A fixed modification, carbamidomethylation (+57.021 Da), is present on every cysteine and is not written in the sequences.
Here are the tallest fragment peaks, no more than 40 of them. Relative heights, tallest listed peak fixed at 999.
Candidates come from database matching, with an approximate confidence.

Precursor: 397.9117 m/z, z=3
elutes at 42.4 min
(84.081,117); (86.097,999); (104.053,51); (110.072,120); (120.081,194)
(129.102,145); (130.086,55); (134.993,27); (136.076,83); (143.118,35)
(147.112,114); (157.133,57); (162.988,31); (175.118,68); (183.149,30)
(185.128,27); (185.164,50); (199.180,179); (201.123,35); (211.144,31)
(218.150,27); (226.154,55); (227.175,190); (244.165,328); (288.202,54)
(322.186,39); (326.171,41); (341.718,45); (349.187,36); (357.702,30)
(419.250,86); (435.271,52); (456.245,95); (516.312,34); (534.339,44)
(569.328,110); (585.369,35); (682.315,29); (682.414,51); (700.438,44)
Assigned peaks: y1 = 147.112; y2 = 218.150; y5 = 516.312; y7 = 700.438; y8^2 = 419.250; b2 = 185.128; y1-18 = 129.102; y1-17 = 130.086; y2-17 = 201.123; a2 = 157.133; internal HAI = 322.186; imm. K-17 = 84.081; imm. L/I = 86.097; imm. H = 110.072
Putative IDs:
* IAAVHAIANLAK (near certain, 99%)
Chemical formula: C54H94N16O14 | Residues the ladder does not order: I1-A2, A3-V4, A6-I7, A8-L10

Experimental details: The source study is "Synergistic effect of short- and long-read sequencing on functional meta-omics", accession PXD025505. Recorded for this sample: organism: human gut metagenome; material: feces; clinical group: healthy; extract: protein fraction from sequential DNA/RNA/protein extraction, in-gel tryptic digest. Cleaved with trypsin. Tandem mass spectra were obtained on Q Exactive HF.